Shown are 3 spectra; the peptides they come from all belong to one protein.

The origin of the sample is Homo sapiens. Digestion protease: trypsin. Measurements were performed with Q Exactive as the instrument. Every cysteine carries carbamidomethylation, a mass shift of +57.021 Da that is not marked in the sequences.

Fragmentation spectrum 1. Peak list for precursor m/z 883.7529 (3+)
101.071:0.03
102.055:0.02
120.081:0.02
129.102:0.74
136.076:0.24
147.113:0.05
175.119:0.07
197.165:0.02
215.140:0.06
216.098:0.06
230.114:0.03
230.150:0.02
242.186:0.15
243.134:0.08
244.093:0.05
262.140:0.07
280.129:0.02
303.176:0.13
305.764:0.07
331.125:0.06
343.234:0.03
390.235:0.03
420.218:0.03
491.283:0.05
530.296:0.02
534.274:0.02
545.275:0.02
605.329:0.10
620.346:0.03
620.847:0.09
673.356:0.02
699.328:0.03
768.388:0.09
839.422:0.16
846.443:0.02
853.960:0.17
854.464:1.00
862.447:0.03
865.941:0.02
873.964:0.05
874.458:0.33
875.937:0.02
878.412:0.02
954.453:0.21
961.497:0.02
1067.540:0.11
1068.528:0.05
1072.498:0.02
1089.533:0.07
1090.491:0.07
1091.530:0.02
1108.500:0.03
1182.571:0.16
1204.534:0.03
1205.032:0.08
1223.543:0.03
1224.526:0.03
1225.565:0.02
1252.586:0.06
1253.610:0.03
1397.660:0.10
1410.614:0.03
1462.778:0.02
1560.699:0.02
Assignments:
147.11 → y_1
262.14 → y_2
390.24 → y_3
491.28 → y_4
605.33 → y_5
768.39 → y_6
839.42 → y_7
420.22 → y_7(2+)
954.45 → y_8
1067.54 → y_9
534.27 → y_9(2+)
1182.57 → y_10
1397.66 → y_12
699.33 → y_12(2+)
1560.70 → y_13
1204.53 → y_20(2+)
242.19 → b_2
343.23 → b_3
846.44 → b_7
1089.53 → b_9
545.28 → b_9(2+)
1252.59 → b_10
129.10 → y_1-H2O
1072.50 → b_9-NH3
331.13 → internal-SQD
101.07 → Imm-Q
102.06 → Imm-E
120.08 → Imm-F
136.08 → Imm-Y
Suggested sequence: LKTQFNNNEYSQDLDAYNTKDK
Match confidence: 99%

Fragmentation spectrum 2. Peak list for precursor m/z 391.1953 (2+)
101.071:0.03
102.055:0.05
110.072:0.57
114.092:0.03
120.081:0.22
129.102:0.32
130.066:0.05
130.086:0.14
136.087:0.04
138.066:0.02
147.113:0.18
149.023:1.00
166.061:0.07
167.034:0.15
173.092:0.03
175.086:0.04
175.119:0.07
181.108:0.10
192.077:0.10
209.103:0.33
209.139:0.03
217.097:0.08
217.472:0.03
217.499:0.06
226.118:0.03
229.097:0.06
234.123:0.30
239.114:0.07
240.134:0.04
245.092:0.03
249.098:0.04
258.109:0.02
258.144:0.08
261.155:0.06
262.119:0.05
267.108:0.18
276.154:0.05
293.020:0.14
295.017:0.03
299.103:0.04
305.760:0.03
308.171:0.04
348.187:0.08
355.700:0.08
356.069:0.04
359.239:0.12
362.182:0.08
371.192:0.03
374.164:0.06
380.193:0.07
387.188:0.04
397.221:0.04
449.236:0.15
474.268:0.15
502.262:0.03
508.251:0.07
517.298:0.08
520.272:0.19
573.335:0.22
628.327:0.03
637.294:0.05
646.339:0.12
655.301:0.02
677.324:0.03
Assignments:
147.11 → y_1
261.16 → y_2
348.19 → y_3
449.24 → y_4
520.27 → y_5
262.12 → b_2
129.10 → y_1-H2O
130.09 → y_1-NH3
502.26 → y_5-H2O
245.09 → b_2-NH3
234.12 → a_2
374.16 → internal-ATSN
120.08 → Imm-F
Suggested sequence: NFATSNK
Match confidence: 99%
Probable second peptide in the scan: AHVDALR [z=2] - y_1 175.12, b_2 209.10, b_3 308.17, y_3 359.24, y_4 474.27, y_5 573.34

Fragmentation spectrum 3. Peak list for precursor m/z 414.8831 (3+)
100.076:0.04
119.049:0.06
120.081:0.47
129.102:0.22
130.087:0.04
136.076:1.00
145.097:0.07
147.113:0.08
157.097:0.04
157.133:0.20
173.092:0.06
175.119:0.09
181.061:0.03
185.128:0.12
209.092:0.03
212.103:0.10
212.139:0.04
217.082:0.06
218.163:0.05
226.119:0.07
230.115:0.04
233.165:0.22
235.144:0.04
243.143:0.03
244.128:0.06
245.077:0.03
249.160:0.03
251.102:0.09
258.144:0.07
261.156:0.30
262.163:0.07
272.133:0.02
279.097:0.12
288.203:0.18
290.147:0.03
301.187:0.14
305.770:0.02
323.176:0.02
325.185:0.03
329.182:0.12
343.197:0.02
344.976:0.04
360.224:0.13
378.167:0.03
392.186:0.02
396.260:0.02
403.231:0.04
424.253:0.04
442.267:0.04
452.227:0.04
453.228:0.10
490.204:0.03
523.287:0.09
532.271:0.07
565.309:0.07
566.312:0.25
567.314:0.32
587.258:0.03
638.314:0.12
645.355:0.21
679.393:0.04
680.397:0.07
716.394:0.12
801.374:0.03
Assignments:
147.11 → y_1
261.16 → y_2
360.22 → y_3
523.29 → y_4
638.31 → y_5
801.37 → y_6
173.09 → b_2
230.12 → b_3
329.18 → b_4
442.27 → b_5
129.10 → y_1-H2O
130.09 → y_1-NH3
243.14 → y_2-H2O
244.13 → y_2-NH3
343.20 → y_3-NH3
392.19 → y_6-H2O(2+)
212.10 → b_3-H2O
424.25 → b_5-H2O
145.10 → a_2
301.19 → a_4
258.14 → internal-TGV
378.17 → internal-DYV
136.08 → Imm-Y
Suggested sequence: ATGVLYDYVNK
Match confidence: 99%

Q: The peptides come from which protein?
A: Apolipoprotein B-100 (APOB, P04114).